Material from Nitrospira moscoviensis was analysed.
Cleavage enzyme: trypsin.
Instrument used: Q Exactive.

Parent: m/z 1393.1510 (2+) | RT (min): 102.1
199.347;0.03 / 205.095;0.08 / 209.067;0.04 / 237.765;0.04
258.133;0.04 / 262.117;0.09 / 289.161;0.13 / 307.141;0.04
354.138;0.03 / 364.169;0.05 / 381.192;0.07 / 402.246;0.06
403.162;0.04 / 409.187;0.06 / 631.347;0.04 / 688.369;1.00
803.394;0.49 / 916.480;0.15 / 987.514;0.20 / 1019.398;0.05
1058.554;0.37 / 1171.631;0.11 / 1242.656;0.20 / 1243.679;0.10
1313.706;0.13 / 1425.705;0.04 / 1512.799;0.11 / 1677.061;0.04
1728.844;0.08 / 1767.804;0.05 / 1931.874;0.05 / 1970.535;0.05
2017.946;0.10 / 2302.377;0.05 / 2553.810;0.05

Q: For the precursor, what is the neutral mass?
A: 2784.287 Da; that is (m/z − 1.00728) times 2.

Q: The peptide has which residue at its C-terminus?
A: Arginine (R).

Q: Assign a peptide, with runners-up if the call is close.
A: GFGFVEMSSDSEAQAAIAALN[+0.9840]GTQLGGR, probability 99%

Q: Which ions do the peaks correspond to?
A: y3+ at 289.161; y4+ at 402.246; y6+ at 631.347; y7+ at 688.369; y8+ at 803.394; y9+ at 916.480; y10+ at 987.514; y11+ at 1058.554; y12+ at 1171.631; y13+ at 1242.656; y14+ at 1313.706; y16+ at 1512.799; y21+ at 2017.946; b2+ at 205.095; b3+ at 262.117; b4+ at 409.187; a4+ at 381.192

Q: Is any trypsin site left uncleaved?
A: Zero.

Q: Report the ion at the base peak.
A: You are looking at y7+ at m/z 688.369, which corresponds to the last 7 residues (GTQLGGR), charge 1+.

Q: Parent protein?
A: Putative RNA-binding protein RbpA (rbpA, A0A0K2GGK5), residues 45 to 72.